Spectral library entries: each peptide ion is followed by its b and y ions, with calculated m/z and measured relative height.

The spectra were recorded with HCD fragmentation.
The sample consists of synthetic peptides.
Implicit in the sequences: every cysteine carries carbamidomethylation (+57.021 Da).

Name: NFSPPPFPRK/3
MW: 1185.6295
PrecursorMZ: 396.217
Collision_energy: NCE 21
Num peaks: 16
147.1128 5 y1
152.1106 1 y2²⁺
200.6370 1 y3²⁺
262.1186 14 b2
322.6976 6 y5²⁺
349.1506 1 b3
371.2239 37 y6²⁺
400.2667 21 y3
419.7503 100 y7²⁺
446.2034 1 b4
463.2664 68 y8²⁺
536.8005 17 y9²⁺
543.2562 3 b5
547.3351 4 y4
644.3879 16 y5
741.4406 30 y6

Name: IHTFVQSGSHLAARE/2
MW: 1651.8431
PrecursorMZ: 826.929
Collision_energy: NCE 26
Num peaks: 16
251.1503 100 b2
352.1979 38 b3
446.2358 12 y4
559.3198 13 y5
598.3348 31 b5
701.8573 67 y13²⁺
726.3933 14 b6
753.4022 26 b14²⁺
770.3868 69 y14²⁺
840.4323 31 y8
927.4643 35 y9
1055.5228 59 y10
1154.5913 33 y11
1207.6218 12 b11
1301.6597 35 y12
1402.7074 71 y13

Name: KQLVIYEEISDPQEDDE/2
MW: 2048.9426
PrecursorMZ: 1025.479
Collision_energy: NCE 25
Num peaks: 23
148.0604 3 y1
257.1608 2 b2
263.0874 6 y2
370.2449 6 b3
378.1143 3 y3
469.3133 20 b4
507.1569 7 y4
582.3973 32 b5
732.2682 100 y6
745.4607 14 b6
836.9250 4 b14²⁺
847.2952 15 y7
874.5033 14 b7
934.3272 13 y8
1003.5459 23 b8
1047.4113 9 y9
1116.6299 33 b9
1176.4539 4 y10
1203.6620 15 b10
1318.6890 57 b11
1468.5598 7 y12
1543.8003 8 b13
1672.8429 2 b14

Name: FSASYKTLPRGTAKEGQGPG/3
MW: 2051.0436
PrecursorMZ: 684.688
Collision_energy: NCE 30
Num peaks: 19
173.0921 50 y2
230.1135 25 y3
235.1077 17 b2
306.1448 4 b3
393.1768 3 b4
529.2729 4 y11²⁺
577.7993 7 y12²⁺
634.3413 8 y13²⁺
684.3351 23 b6
684.8651 100 y14²⁺
690.8671 7 b13²⁺
748.9126 22 y15²⁺
830.4443 26 y16²⁺
847.9467 5 b16²⁺
873.9603 34 y17²⁺
909.4789 35 y18²⁺
911.9760 17 b17²⁺
940.4867 11 b18²⁺
952.9949 21 y19²⁺

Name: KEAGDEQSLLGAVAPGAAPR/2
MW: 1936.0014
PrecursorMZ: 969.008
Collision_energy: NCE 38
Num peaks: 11
175.1190 44 y1
272.1717 20 y2
568.3202 66 y6
630.2729 14 b6
639.3573 32 y7
738.4257 20 y8
866.4843 100 y10
979.5684 63 y11
1092.6523 36 y12
1179.6844 44 y13
1307.7430 24 y14